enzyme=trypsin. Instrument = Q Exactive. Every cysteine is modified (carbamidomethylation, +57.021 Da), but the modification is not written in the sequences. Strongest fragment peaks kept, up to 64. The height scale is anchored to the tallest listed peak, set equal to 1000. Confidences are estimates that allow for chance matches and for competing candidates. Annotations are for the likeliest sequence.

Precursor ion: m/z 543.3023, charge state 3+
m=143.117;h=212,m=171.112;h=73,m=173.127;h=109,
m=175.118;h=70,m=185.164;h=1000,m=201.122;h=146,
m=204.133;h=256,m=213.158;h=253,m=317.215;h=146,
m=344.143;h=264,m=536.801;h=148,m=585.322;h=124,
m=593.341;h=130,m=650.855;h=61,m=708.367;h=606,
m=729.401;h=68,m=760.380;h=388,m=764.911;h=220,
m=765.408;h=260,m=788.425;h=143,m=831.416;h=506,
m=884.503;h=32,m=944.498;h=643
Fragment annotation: a2+ = 185.16; y9+ = 944.50; y13++ = 708.37; y8+ = 831.42; y7+ = 760.38; int(LDD) = 344.14; y14++ isotope = 765.41; y2+ = 204.13; b2+ = 213.16; y14++ = 764.91; int(LG-CO) = 143.12; y10++ = 536.80; y3+ = 317.22; y11++ = 593.34; int(LG) = 171.11; y12++ = 650.86
Suggested sequence: VLDDLKLAGEQELGK, high, 99%
Modified residues: none
Calculated mass: 1626.8829 Da
Explained intensity: 88%
Bonds covered: 10 of 14
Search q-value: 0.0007
Order not shown by the fragments: G9-E12, G14-K15